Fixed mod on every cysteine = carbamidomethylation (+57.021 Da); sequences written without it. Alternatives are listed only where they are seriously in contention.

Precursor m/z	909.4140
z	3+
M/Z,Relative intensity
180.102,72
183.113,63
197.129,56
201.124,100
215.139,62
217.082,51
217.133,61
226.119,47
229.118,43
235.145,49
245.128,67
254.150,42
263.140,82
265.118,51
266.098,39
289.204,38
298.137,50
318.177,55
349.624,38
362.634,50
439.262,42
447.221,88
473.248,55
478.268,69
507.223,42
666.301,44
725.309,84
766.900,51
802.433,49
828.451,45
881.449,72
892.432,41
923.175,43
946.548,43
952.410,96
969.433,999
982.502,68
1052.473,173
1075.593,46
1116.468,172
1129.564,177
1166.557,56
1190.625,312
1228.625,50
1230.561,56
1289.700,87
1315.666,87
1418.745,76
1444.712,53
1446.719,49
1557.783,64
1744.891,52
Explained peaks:
| m/z | ion |
|---|---|
| 318.18 | y3 |
| 447.22 | y4 |
| 725.31 | y6 |
| 892.43 | b9-H2O |
| 952.41 | y8-NH3 |
| 969.43 | y8 |
| 1052.47 | y9-CH4SO |
| 1116.47 | y9 |
Candidate: GDLGGFYTVDQSSGILM[+15.9949]PFYDEGNK (tentative)
Precursor neutral mass: 2725.220 Da

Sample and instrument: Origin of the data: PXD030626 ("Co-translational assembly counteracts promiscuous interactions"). Taxon: Saccharomyces cerevisiae. Digested with trypsin. Measurements were performed with Orbitrap Fusion Lumos as the instrument. Where isotope peaks gave a fragment's charge, it was converted to its singly charged m/z.